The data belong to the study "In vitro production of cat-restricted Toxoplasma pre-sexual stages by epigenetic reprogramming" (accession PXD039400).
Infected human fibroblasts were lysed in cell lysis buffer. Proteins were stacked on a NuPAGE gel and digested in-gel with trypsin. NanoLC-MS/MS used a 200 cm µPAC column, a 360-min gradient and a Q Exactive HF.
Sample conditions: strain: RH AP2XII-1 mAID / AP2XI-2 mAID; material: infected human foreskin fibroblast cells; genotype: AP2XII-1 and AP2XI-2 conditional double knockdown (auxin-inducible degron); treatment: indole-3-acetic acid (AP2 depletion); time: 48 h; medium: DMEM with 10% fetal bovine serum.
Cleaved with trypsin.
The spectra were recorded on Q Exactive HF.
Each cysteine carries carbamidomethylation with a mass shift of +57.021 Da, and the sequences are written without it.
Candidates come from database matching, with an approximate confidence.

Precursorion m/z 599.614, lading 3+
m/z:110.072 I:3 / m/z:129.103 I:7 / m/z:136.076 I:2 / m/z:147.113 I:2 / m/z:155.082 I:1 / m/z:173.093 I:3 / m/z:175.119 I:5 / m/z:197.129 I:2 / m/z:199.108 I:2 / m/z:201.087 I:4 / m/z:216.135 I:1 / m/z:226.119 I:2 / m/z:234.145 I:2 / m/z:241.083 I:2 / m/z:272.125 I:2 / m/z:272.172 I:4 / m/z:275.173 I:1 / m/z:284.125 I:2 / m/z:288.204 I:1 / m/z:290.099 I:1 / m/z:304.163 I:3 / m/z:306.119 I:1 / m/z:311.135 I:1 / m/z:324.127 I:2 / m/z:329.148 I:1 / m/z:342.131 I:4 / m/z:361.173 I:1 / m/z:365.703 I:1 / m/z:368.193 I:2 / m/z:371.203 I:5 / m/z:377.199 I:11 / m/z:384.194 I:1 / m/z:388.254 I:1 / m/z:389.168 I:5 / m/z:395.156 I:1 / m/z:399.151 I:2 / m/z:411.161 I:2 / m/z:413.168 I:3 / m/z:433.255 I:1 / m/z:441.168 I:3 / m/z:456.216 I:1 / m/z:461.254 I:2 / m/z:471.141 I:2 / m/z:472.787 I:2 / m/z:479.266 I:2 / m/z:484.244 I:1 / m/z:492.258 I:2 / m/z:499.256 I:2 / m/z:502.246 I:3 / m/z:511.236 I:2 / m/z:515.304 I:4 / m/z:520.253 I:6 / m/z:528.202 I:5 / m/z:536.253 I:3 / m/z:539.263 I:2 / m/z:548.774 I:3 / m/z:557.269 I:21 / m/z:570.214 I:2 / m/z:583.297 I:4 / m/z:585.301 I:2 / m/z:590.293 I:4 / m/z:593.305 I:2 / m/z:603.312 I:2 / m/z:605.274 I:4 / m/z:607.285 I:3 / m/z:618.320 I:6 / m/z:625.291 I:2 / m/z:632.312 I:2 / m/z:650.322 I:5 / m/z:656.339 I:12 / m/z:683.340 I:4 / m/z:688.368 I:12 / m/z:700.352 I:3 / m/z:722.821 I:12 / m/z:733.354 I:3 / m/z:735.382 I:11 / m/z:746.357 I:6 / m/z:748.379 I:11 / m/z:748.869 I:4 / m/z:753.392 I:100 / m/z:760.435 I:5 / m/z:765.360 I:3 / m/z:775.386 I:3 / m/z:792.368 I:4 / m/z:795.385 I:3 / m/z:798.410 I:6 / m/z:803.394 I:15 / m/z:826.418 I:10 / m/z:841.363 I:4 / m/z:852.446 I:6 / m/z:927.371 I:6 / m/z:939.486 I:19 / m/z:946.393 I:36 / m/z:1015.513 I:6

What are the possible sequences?
AEAQEDDVSVPVGEHSK
Reliability: 0.99

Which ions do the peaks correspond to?
147.11 = y1 | 234.15 = y2 | 371.20 = y3 | 557.27 = y5 | 656.34 = y6 | 753.39 = y7 | 377.20 = y7 2+ | 852.45 = y8 | 939.49 = y9 | 201.09 = b2 | 272.13 = b3 | 129.10 = y1-H2O | 216.14 = y2-H2O | 539.26 = y5-H2O | 735.38 = y7-H2O | 368.19 = y7-H2O 2+ | 927.37 = b9-H2O | 173.09 = a2 | 197.13 = int(VP) | 311.14 = int(EAQ-H2O) | 329.15 = int(EAQ) | 411.16 = int(GEHS) | 520.25 = int(PVGEH) | 607.29 = int(PVGEHS) | 110.07 = immonium H

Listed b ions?
b2 and b3.